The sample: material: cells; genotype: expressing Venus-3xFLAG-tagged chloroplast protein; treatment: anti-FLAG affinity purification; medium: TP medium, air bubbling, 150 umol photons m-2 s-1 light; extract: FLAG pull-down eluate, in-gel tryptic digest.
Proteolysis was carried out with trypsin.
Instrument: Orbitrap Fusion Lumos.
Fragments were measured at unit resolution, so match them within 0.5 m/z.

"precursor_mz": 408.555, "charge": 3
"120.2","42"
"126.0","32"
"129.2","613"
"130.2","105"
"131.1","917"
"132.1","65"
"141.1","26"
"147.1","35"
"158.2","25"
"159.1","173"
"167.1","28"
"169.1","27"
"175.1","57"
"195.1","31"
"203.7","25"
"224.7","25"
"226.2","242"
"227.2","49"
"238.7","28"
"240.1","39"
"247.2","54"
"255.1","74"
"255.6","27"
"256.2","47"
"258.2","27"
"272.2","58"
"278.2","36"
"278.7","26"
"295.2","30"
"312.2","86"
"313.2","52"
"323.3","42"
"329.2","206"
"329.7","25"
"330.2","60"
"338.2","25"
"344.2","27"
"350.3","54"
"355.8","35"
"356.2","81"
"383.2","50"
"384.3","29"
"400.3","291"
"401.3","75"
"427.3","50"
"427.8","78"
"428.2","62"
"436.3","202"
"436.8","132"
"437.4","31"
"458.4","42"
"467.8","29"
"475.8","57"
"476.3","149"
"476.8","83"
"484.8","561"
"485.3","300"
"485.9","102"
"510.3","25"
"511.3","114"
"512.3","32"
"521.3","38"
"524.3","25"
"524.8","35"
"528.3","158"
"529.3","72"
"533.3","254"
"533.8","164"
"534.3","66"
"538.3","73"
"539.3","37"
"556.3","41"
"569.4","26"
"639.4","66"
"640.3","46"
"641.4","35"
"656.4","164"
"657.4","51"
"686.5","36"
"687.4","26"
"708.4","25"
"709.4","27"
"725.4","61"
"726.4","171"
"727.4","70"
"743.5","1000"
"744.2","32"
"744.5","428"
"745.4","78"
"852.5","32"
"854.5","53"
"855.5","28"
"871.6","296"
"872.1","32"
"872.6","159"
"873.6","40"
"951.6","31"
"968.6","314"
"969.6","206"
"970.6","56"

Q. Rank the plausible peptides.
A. SAPPKSQQAGPR
P(correct): 99%

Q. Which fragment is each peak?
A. 131.1 a2, 141.1 b2-18, 158.2 y1-17, 159.1 b2, 175.1 y1, 272.2 y2, 312.2 y3-17, 329.2 y3, 356.2 y10^3, 400.3 y4, 401.3 y4 M+1, 436.3 y8^2, 476.8 b10^2, 484.8 y9^2, 510.3 y5-18, 511.3 y5-17, 512.3 y5-17 M+1, 528.3 y5, 529.3 y5 M+1, 533.3 y10^2, 656.4 y6, 657.4 y6 M+1, 726.4 y7-17, 727.4 y7-17 M+1, 743.5 y7, 871.6 y8, 968.6 y9, 969.6 y9 M+1